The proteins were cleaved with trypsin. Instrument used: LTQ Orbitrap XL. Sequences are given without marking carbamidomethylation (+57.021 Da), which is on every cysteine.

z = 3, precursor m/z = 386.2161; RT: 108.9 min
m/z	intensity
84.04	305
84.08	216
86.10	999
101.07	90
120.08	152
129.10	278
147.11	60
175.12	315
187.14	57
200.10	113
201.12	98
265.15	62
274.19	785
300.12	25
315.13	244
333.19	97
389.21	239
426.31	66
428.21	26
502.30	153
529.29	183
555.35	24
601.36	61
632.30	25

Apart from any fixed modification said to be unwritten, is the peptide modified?
None.

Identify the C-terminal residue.
R (arginine).

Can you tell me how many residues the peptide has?
10 residues long.

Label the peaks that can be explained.
y1 +R	175.12
y2 +V	274.19
y3 +D	389.21
y4 +I	502.30
y5 +V	601.36
b2 +AQ	200.10
b3 +D	315.13
b4 +I	428.21
Q-NH3 immonium	84.04
L/I immonium	86.10
Q immonium	101.07

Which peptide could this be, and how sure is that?
AQDIQVIDVR 99%

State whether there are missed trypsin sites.
The peptide contains none.

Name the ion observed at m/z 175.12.
The ion y1 accounts for m/z 175.12: the last residue (R), charge 1+.